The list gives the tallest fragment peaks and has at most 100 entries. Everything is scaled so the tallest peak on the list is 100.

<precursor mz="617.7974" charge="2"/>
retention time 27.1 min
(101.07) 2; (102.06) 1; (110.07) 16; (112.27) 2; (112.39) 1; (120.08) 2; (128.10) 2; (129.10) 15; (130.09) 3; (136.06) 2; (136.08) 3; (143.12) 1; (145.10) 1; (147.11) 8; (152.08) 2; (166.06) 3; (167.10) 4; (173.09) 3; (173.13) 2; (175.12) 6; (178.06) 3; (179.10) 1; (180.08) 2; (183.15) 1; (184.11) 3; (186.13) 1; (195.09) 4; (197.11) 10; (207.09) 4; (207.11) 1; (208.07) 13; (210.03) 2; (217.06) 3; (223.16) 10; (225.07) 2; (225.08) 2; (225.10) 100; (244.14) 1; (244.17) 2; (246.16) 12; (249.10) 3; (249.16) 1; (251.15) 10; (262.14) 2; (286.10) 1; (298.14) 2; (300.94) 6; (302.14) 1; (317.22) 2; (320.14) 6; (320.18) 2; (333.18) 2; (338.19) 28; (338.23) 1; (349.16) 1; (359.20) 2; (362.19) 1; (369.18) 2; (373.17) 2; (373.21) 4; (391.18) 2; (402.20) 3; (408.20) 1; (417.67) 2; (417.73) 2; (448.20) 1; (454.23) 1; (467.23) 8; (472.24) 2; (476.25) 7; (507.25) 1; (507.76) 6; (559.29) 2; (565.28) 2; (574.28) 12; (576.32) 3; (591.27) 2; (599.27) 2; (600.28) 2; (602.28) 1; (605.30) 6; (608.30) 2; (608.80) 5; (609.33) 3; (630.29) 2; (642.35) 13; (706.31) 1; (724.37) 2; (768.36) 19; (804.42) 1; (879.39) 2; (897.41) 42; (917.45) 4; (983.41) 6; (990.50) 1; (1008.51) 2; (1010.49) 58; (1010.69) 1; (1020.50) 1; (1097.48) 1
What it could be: {"SHIEYETEAR": "firm, 99%"}
Modifications: none
Calculated monoisotopic mass: 1233.5626 Da
Intensity explained: 63%
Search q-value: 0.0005
Cleavage: one end was not made by the enzyme
Peak assignments:
175.12 → y1
246.16 → y2
476.25 → y4
605.30 → y5
768.36 → y6
897.41 → y7
1010.49 → y8
574.28 → y9++
225.10 → b2
338.19 → b3
467.23 → b4
630.29 → b5
879.39 → y7-H2O
565.28 → y9-H2O++
207.09 → b2-H2O
320.18 → b3-H2O
197.11 → a2
223.16 → internal-HI-CO
251.15 → internal-HI
302.14 → internal-TEA
102.06 → imm. E
110.07 → imm. H
136.08 → imm. Y

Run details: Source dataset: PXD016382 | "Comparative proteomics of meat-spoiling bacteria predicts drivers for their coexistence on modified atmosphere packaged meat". Experimental condition: material: bacterial cells; medium: meat simulation medium; time: exponential growth phase. The protease used was trypsin. The fragmentation method was HCD, and the measurements were made on Q Exactive HF-X.